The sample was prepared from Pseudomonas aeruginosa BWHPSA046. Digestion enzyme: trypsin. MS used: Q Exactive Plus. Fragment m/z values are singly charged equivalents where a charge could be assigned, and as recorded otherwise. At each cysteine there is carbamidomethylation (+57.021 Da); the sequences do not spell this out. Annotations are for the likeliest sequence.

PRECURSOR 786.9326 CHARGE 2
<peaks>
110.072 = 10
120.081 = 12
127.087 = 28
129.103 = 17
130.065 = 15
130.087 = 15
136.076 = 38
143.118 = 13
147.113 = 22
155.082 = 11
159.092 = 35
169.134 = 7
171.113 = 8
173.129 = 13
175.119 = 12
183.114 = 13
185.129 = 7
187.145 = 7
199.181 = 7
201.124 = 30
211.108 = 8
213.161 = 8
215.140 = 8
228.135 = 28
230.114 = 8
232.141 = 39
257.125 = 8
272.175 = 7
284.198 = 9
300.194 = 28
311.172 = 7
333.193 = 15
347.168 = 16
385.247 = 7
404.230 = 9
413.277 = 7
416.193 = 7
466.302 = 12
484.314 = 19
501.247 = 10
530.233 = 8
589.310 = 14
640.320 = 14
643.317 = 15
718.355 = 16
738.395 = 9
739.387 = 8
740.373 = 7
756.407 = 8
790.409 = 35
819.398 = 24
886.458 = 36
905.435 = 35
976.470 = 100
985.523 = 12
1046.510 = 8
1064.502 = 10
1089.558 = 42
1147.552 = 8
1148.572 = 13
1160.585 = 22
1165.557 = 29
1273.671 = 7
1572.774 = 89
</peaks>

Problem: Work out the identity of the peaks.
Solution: 173.13: a2; 175.12: y1; 183.11: b2-H2O; 201.12: b2; 232.14: y2; 284.20: internal VLA; 300.19: b3; 347.17: y3; 413.28: b4; 466.30: b5-H2O; 484.31: b5; 790.41: y8; 905.44: y9; 976.47: y10; 1089.56: y11; 1160.59: y12; 1273.67: y13

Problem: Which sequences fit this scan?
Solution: SLVLAIADGTVSVDGR
Confidence: 99%

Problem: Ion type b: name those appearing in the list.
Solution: b2, b3, b4 and b5.